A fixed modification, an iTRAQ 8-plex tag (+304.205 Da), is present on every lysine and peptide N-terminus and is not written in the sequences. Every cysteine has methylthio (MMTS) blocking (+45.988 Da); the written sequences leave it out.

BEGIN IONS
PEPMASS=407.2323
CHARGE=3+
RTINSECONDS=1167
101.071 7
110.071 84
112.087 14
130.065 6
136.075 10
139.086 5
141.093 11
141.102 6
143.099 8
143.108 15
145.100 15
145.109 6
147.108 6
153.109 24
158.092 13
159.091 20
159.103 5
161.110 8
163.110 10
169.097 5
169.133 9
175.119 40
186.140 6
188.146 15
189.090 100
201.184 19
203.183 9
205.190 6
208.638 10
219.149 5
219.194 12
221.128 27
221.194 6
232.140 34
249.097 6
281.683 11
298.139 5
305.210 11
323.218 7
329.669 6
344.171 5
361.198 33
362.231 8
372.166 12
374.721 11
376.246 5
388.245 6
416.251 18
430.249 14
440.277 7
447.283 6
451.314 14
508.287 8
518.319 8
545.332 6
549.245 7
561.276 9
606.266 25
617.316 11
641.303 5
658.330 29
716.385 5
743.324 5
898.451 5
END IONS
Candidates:
1. TRPAEWR (probable, 95%)
Elemental formula: C47[13C]7H86N17[15N]O14; Monoisotopic mass: 1218.6776 Da; Error: -2.1 ppm; Share of listed intensity explained: 25%; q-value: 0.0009; Precursor neutral mass: 1218.675 Da
Annotated peaks: y1 at 175.119, y2 at 361.198, y4 at 561.276, y5 at 658.330, y5²⁺ at 329.669, b2²⁺ at 281.683, b5²⁺ at 430.249, y1-NH3 at 158.092, y2-NH3 at 344.171, y5-NH3 at 641.303, b2-NH3 at 545.332, internal-PAE at 298.139, Imm-R-NH3 at 112.087, Imm-W at 159.091, cleaved tag at 305.210

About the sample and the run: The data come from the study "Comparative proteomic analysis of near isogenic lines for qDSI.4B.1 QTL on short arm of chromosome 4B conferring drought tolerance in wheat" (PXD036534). Organism of origin: Triticum aestivum. Conditions of this sample: strain: near-isogenic line pair qDSI.4B.1-8; material: flag leaf; time: 7 days after anthesis; fraction: 8. Proteolysis: trypsin. Mass spectrometer: Q Exactive HF.